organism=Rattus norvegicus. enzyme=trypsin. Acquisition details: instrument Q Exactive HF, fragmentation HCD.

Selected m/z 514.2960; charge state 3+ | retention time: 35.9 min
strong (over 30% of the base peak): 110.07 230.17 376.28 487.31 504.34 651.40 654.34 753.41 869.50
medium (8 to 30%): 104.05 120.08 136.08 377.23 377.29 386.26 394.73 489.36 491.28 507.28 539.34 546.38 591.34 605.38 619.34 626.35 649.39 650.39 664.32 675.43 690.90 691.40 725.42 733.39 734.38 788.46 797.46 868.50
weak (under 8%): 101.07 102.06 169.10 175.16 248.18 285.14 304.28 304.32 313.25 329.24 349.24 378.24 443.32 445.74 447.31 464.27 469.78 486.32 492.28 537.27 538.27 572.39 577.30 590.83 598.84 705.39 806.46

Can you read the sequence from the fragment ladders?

Given a precursor m/z of 514.2960 and a charge of 3+, the neutral mass equals 1539.866 Da.

y ladder from the C-terminus, baseline water + proton = 19.018:
y1 376.28: +357.26 = K(+229.16)
y2 504.34: +128.06 = Q
y3 651.40: +147.06 = F
y4 788.46: +137.06 = H
Taking the last y ion from MH+ leaves 752.41 = residues left unassigned

For the b series, read from the N-terminus and start from a proton (1.007):
b(n) 507.28: +506.27 = a gap consistent with N + Y, after taking off the terminal +229.16
b(n) 654.34: +147.06 = F
b(n) 753.41: +99.07 = V

The steps fix {506.27}FVHFQK(tmt), where a mass stands for residues that they leave open.

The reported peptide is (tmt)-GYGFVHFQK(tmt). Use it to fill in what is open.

(tmt)-GYG accounts for the 506.27 gap (calc. 506.269).
Whole peptide: calculated 1539.860 Da, measured 1539.866.

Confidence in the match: very strong, 99%
Annotation:
376.28	y1
504.34	y2
651.40	y3
788.46	y4
394.73	y4++
507.28	b3
654.34	b4
753.41	b5
445.74	b6++
487.31	y2-NH3
626.35	a4
285.14	HF internal
101.07	Imm-Q
110.07	Imm-H
120.08	Imm-F
136.08	Imm-Y
230.17	cleaved tag